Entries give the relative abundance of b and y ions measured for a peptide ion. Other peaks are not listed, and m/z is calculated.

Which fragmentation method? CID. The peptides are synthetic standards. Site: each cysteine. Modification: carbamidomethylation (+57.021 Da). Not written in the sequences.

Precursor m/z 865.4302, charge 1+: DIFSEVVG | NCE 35
{376.187, 100} "b3"
{463.219, 200} "b4"
{592.261, 700} "b5"
{637.319, 100} "y6"
{691.330, 6499} "b6"
{790.398, 10000} "b7"

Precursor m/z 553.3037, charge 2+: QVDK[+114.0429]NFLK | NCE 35
{228.134, 1500} "b2"
{260.197, 2800} "y2"
{261.158, 1899} "y4²⁺"
{293.153, 200} "b4²⁺"
{343.161, 1000} "b3"
{382.227, 5698} "y5²⁺"
{407.265, 2300} "y3"
{423.709, 600} "b6²⁺"
{439.740, 7002} "y6²⁺"
{480.251, 1000} "b7²⁺"
{489.274, 1700} "y7²⁺"
{521.308, 10000} "y4"
{585.299, 600} "b4"
{699.342, 1400} "b5"
{763.446, 3201} "y5"
{846.410, 1200} "b6"
{878.473, 6201} "y6"
{959.495, 2900} "b7"
{977.541, 400} "y7"

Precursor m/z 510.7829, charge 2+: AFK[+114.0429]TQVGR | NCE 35
{175.119, 700} "y1"
{219.113, 500} "b2"
{230.137, 100} "y4²⁺"
{232.140, 2700} "y2"
{331.209, 1899} "y3"
{401.730, 10000} "y6²⁺"
{423.727, 200} "b7²⁺"
{459.267, 2000} "y4"
{461.251, 7100} "b3"
{475.264, 2400} "y7²⁺"
{560.315, 8701} "y5"
{562.298, 1100} "b4"
{690.357, 900} "b5"
{789.425, 2300} "b6"
{802.453, 2200} "y6"
{846.447, 700} "b7"

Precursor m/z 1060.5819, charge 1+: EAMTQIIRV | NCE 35
{332.127, 200} "b3"
{387.271, 300} "y3"
{500.355, 500} "y4"
{561.234, 900} "b5"
{628.414, 800} "y5"
{674.318, 1200} "b6"
{729.462, 800} "y6"
{787.402, 600} "b7"
{860.502, 400} "y7"
{931.539, 9399} "y8"
{943.503, 10000} "b8"

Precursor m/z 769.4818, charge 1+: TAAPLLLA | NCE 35
{341.182, 100} "b4"
{454.266, 600} "b5"
{526.360, 5898} "y5"
{567.350, 5400} "b6"
{597.397, 1700} "y6"
{680.434, 10000} "b7"

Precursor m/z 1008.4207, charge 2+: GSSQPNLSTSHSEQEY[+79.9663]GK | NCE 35
{447.164, 600} "y3"
{457.204, 100} "b5"
{571.247, 200} "b6"
{572.719, 100} "y9²⁺"
{576.207, 600} "y4"
{666.759, 400} "y11²⁺"
{684.331, 700} "b7"
{704.265, 100} "y5"
{723.301, 500} "y12²⁺"
{771.363, 1000} "b8"
{780.322, 1700} "y13²⁺"
{828.849, 10000} "y14²⁺"
{833.308, 200} "y6"
{892.878, 400} "y15²⁺"
{906.857, 300} "b16²⁺"
{920.340, 1700} "y7"
{935.368, 300} "b17²⁺"
{936.394, 2600} "y16²⁺"
{959.443, 6401} "b10"
{979.910, 800} "y17²⁺"
{1057.399, 1000} "y8"
{1096.502, 900} "b11"
{1144.431, 1700} "y9"
{1183.534, 500} "b12"
{1245.478, 2000} "y10"
{1312.576, 1200} "b13"
{1332.510, 3501} "y11"
{1440.635, 800} "b14"
{1445.594, 1100} "y12"
{1559.637, 300} "y13"
{1569.678, 900} "b15"
{1656.690, 1500} "y14"
{1812.707, 200} "b16"
{1869.729, 200} "b17"

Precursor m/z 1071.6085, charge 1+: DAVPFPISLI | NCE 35
{542.355, 3301} "y5"
{627.314, 100} "b6"
{740.398, 1000} "b7"
{786.476, 10000} "y7"
{827.430, 600} "b8"
{885.544, 600} "y8"
{940.514, 2800} "b9"

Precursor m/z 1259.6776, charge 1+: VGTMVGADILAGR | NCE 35
{416.262, 400} "y4"
{529.346, 10000} "y5"
{644.373, 800} "y6"
{715.410, 300} "y7"
{731.339, 400} "b8"
{772.431, 600} "y8"
{844.423, 400} "b9"
{871.500, 800} "y9"
{957.507, 200} "b10"
{1002.540, 800} "y10"
{1028.544, 200} "b11"
{1085.566, 400} "b12"
{1103.588, 1200} "y11"
{1160.609, 200} "y12"

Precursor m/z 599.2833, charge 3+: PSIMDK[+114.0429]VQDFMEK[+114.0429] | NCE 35
{185.092, 600} "b2"
{195.603, 100} "y2²⁺"
{261.156, 8198} "y1"
{298.176, 2000} "b3"
{334.657, 300} "y4²⁺"
{390.198, 2900} "y2"
{392.171, 300} "y5²⁺"
{393.694, 500} "b6²⁺"
{429.217, 10000} "b4"
{443.229, 1899} "b7²⁺"
{456.200, 1500} "y6²⁺"
{505.734, 2000} "y7²⁺"
{507.258, 3501} "b8²⁺"
{521.239, 4800} "y3"
{544.244, 6602} "b5"
{564.771, 5698} "b9²⁺"
{626.803, 2500} "y8²⁺"
{638.306, 2400} "b10²⁺"
{668.307, 4399} "y4"
{684.317, 2300} "y9²⁺"
{703.826, 2200} "b11²⁺"
{749.837, 2600} "y10²⁺"
{768.347, 7500} "b12²⁺"
{783.334, 7202} "y5"
{786.381, 3201} "b6"
{806.379, 3101} "y11²⁺"
{849.895, 1600} "y12²⁺"
{885.450, 3000} "b7"
{911.393, 3201} "y6"
{1010.461, 600} "y7"
{1013.508, 800} "b8"
{1128.535, 500} "b9"
{1275.604, 200} "b10"

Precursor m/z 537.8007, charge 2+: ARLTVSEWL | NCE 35
{228.146, 400} "b2"
{318.181, 4099} "y2"
{341.230, 200} "b3"
{379.214, 100} "b7²⁺"
{442.277, 700} "b4"
{447.224, 400} "y3"
{472.253, 10000} "b8²⁺"
{502.282, 200} "y8²⁺"
{541.346, 300} "b5"
{628.378, 1100} "b6"
{633.324, 300} "y5"
{734.372, 100} "y6"
{757.420, 7300} "b7"
{847.456, 400} "y7"
{943.500, 3301} "b8"

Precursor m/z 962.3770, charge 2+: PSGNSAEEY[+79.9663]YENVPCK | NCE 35
{307.143, 500} "y2"
{356.156, 500} "b4"
{404.196, 10000} "y3"
{443.188, 300} "b5"
{503.265, 1100} "y4"
{514.226, 500} "b6"
{617.308, 1200} "y5"
{643.268, 500} "b7"
{741.286, 200} "y11²⁺"
{746.350, 1200} "y6"
{772.311, 700} "b8"
{784.802, 100} "y12²⁺"
{841.824, 100} "y13²⁺"
{870.335, 600} "y14²⁺"
{909.413, 2100} "y7"
{913.851, 700} "y15²⁺"
{1015.340, 1100} "b9"
{1152.443, 2400} "y8"
{1178.404, 700} "b10"
{1281.486, 2400} "y9"
{1307.446, 1100} "b11"
{1410.528, 500} "y10"
{1421.489, 1300} "b12"
{1481.565, 1200} "y11"
{1520.558, 9600} "b13"
{1568.597, 1000} "y12"
{1682.640, 200} "y13"
{1739.662, 100} "y14"
{1777.641, 300} "b15"

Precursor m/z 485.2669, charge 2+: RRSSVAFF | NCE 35
{166.086, 1951} "y1"
{244.140, 732} "b4²⁺"
{293.675, 732} "b5²⁺"
{313.210, 3660} "b2"
{384.192, 244} "y3"
{400.242, 244} "b3"
{402.727, 10000} "b7²⁺"
{570.292, 732} "y5"
{586.342, 244} "b5"
{657.379, 1219} "b6"
{804.448, 975} "b7"
{813.425, 244} "y7"

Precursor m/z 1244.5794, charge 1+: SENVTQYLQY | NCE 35
{430.193, 300} "b4"
{531.241, 200} "b5"
{586.287, 400} "y4"
{659.299, 1600} "b6"
{714.346, 900} "y5"
{815.393, 1300} "y6"
{822.363, 4900} "b7"
{914.462, 200} "y7"
{935.447, 8901} "b8"
{1028.505, 1899} "y8"
{1063.505, 10000} "b9"